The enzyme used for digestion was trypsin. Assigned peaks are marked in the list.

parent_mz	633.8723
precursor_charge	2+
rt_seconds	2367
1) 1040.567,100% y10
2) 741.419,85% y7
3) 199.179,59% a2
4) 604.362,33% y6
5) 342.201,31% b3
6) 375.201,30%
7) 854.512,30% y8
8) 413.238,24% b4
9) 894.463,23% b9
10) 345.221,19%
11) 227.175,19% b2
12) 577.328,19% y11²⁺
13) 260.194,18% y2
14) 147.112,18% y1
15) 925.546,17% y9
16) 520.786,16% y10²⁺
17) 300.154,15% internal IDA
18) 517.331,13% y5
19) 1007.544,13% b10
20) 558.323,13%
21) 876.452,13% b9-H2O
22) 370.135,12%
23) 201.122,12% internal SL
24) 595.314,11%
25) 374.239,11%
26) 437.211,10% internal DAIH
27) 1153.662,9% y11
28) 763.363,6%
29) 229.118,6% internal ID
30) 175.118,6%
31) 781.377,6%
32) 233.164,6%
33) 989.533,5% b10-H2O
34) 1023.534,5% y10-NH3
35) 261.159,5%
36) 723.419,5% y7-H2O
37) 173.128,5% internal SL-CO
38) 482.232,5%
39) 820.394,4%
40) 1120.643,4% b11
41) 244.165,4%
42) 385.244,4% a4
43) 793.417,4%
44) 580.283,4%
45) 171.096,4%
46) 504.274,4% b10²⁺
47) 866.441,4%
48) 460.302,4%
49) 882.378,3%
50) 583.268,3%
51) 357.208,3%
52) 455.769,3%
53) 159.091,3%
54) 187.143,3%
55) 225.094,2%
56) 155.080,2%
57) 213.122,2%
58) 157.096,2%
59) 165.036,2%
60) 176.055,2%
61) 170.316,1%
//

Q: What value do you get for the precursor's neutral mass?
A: Applying (m/z − 1.00728) × 2 yields 1265.730 Da.

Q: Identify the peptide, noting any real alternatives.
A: IIDAIHSGSLLK - very high

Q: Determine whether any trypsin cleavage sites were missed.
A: It has none.

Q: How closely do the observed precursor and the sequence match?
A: m/z calculated: 633.8744. Resulting error: -3.4 ppm.

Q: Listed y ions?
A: y1, y2, y5, y6, y7, y8, y9, y10 and y11.

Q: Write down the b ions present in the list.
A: b2, b3, b4, b9, b10 and b11.